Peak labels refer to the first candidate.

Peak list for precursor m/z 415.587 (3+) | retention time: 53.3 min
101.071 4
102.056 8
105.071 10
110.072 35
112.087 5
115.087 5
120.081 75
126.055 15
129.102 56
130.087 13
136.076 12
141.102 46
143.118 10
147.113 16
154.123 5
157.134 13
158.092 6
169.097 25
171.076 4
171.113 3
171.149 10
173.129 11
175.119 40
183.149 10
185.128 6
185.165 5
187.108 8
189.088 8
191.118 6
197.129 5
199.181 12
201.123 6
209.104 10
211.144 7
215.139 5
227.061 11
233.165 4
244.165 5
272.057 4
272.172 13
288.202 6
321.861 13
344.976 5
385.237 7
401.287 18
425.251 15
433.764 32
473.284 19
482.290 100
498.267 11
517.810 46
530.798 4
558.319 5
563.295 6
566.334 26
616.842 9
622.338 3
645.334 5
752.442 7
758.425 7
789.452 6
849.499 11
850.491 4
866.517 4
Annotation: {"y1": 175.119, "y2": 288.202, "y3": 401.287, "y6 2+": 385.237, "y7": 866.517, "y7 2+": 433.764, "y8 2+": 482.290, "y8 3+": 321.861, "y9 2+": 517.810, "y10 2+": 566.334, "b2": 211.144, "y1-NH3": 158.092, "y6-NH3": 752.442, "y7-NH3": 849.499, "y7-NH3 2+": 425.251, "y8-H2O 2+": 473.284, "a2": 183.149, "int PPPRD": 563.295, "imm. R-NH3": 112.087}
Peptide call: LPAPPPRDLLR, 99%
Formula: C57H97N17O14 | Calculated monoisotopic mass: 1243.7401 Da | Matched intensity: 41% | Species: Homo sapiens | Precursor neutral mass: 1243.739 Da

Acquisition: The sample derives from Homo sapiens. Conditions of this sample: material: peripheral blood mononuclear cells; treatment: inflammatory stimulation plus dexamethasone; extract: nuclear proteins; method: Q Exactive LC-MS/MS. Proteolysis was carried out with trypsin. The technique used to fragment the peptides was HCD.